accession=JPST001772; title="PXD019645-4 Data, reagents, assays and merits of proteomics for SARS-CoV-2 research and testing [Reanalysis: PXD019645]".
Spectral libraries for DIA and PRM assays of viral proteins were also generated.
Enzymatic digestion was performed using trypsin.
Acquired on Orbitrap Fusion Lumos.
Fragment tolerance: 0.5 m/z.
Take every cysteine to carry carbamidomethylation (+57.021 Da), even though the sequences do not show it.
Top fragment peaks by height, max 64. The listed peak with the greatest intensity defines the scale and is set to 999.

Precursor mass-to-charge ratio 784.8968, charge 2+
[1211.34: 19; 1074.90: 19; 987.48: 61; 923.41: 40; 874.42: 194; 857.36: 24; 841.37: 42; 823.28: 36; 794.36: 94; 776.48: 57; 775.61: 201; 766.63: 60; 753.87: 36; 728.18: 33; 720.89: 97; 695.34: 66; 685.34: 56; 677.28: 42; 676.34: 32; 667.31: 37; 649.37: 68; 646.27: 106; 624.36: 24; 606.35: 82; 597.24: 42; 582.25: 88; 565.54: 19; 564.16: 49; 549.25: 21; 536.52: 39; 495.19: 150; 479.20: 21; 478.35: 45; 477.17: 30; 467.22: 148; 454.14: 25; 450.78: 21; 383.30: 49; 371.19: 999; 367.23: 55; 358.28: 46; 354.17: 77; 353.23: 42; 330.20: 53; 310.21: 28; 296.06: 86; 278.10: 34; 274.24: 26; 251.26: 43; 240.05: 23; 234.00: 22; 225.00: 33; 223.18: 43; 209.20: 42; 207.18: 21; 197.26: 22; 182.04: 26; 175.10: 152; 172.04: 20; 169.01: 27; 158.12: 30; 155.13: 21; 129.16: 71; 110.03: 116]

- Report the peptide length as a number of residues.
  14 residues.

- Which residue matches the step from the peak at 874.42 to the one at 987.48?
  The observed gap, 113.06, agrees with the residue mass of leucine or isoleucine (L/I), 113.08.

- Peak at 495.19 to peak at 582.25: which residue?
  Gap of 87.06 observed, consistent with residue mass 87.03 for serine (S).

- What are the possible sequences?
  KASAHSIVECDPVR
Probability correct: 99%

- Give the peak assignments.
  y1 175.10 | y2 274.24 | y3 371.19 | y5 646.27 | y7 874.42 | y8 987.48 | y10^2 606.35 | y12^2 685.34 | y13^2 720.89 | b4 358.28 | b5 495.19 | b6 582.25 | b7 695.34 | b8 794.36 | b9 923.41 | y1-17 158.12 | y3-18 353.23 | y3-17 354.17 | y7-17 857.36 | b2-18 182.04 | b5-18 477.17 | b5-17 478.35 | b6-18 564.16 | b7-18 677.28 | a2 172.04 | a4 330.20 | a5 467.22 | a7 667.31 | parent-18^2 775.61 | H immonium 110.03